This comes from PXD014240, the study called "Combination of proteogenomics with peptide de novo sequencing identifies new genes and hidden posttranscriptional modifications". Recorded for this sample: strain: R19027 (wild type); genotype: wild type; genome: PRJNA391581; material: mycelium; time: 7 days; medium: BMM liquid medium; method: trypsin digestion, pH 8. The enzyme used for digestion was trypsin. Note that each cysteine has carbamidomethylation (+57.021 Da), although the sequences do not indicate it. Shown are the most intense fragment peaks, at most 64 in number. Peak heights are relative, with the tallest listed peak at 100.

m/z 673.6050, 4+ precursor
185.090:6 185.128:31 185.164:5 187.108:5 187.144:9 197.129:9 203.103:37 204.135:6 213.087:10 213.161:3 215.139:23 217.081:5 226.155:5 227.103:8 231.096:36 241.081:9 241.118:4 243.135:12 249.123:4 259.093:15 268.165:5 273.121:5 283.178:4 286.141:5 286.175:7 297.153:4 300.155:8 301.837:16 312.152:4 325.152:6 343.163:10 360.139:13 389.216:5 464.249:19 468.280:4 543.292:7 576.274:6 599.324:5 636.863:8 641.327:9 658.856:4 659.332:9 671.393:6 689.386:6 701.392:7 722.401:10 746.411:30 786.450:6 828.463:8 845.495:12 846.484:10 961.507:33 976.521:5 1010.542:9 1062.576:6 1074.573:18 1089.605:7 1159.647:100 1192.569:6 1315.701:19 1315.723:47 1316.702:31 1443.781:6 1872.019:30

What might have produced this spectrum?
1. ALTEEEFDTLVKPELMVGPKPYKG, confident, 99%

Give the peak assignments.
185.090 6 unassigned
185.128 31 b2+
185.164 5 unassigned
187.108 5 y2-NH3+
187.144 9 unassigned
197.129 9 unassigned
203.103 37 unassigned
204.135 6 y2+
213.087 10 unassigned
213.161 3 unassigned
215.139 23 unassigned
217.081 5 unassigned
226.155 5 unassigned
227.103 8 unassigned
231.096 36 unassigned
241.081 9 unassigned
241.118 4 unassigned
243.135 12 unassigned
249.123 4 unassigned
259.093 15 unassigned
268.165 5 b3-H2O+
273.121 5 unassigned
283.178 4 unassigned
286.141 5 unassigned
286.175 7 b3+
297.153 4 unassigned
300.155 8 unassigned
301.837 16 unassigned
312.152 4 unassigned
325.152 6 unassigned
343.163 10 unassigned
360.139 13 internal TEE
389.216 5 internal KPY
464.249 19 y4+
468.280 4 internal KPEL
543.292 7 unassigned
576.274 6 unassigned
599.324 5 unassigned
636.863 8 unassigned
641.327 9 unassigned
658.856 4 unassigned
659.332 9 unassigned
671.393 6 unassigned
689.386 6 y6+
701.392 7 unassigned
722.401 10 y13++
746.411 30 y7+
786.450 6 unassigned
828.463 8 y8-NH3+
845.495 12 y8+
846.484 10 unassigned
961.507 33 unassigned
976.521 5 y9+
1010.542 9 unassigned
1062.576 6 unassigned
1074.573 18 y19++
1089.605 7 y10+
1159.647 100 unassigned
1192.569 6 unassigned
1315.701 19 y12+
1315.723 47 unassigned
1316.702 31 unassigned
1443.781 6 y13+
1872.019 30 y17+